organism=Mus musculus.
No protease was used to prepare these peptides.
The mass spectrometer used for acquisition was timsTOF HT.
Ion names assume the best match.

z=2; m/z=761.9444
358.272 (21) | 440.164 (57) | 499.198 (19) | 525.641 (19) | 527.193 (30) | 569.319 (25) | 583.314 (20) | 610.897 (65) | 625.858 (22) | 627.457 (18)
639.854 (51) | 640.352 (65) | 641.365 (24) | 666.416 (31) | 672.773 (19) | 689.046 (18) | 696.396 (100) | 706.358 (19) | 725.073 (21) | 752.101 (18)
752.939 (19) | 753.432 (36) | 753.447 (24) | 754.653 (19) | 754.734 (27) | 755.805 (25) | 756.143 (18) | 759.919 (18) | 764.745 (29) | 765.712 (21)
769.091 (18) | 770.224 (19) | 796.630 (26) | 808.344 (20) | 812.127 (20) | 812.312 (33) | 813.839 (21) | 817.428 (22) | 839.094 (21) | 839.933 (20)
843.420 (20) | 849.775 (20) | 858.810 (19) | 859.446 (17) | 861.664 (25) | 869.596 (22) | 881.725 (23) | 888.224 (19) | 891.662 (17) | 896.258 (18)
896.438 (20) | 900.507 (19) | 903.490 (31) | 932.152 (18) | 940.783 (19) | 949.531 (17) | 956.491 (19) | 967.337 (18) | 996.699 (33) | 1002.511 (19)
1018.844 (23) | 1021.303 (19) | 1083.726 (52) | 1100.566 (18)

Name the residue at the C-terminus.
Leucine or isoleucine, symbol L/I.

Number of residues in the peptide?
Peptide length = 12 residues.

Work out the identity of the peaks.
358.27	y3
440.16	b3
499.20	a4
527.19	b4
583.31	b9^2+
610.90	y10^2+
627.46	y5
639.85	b10^2+
640.35	b10^2+ iso1
666.42	y11-H2O^2+
696.40	b11^2+
752.94	p-H2O^2+
753.43	p-NH3^2+
753.45	p-H2O^2+ iso1
896.44	b7
996.70	y8
1083.73	y9

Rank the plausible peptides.
(ac)-MEHSKQIRILLL (confidence 0.99)

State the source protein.
Glycogen debranching enzyme (Agl, F8VPN4), residues 1 to 12.